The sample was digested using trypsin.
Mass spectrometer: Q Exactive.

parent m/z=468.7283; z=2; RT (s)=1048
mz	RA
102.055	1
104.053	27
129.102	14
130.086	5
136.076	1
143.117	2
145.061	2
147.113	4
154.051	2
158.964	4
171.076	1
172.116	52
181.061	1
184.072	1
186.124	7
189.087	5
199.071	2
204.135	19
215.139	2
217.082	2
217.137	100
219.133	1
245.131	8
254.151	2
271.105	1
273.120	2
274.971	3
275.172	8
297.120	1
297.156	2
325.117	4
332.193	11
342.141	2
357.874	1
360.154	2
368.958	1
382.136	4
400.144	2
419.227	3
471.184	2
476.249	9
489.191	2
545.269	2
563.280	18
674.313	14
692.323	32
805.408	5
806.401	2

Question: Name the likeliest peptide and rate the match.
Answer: MIESGSGAGK, 0.99

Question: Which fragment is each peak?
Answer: 102.055 -> Imm-E | 104.053 -> Imm-M | 129.102 -> y1-H2O | 130.086 -> y1-NH3 | 145.061 -> internal SG | 147.113 -> y1 | 186.124 -> y2-H2O | 189.087 -> internal ES-CO | 199.071 -> internal ES-H2O | 204.135 -> y2 | 217.082 -> internal ES | 217.137 -> a2 | 245.131 -> b2 | 273.120 -> internal GSGA | 275.172 -> y3 | 332.193 -> y4 | 419.227 -> y5 | 476.249 -> y6 | 545.269 -> y7-H2O | 563.280 -> y7 | 674.313 -> y8-H2O | 692.323 -> y8 | 805.408 -> y9

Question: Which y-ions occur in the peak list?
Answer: y1, y2, y3, y4, y5, y6, y7, y8 and y9.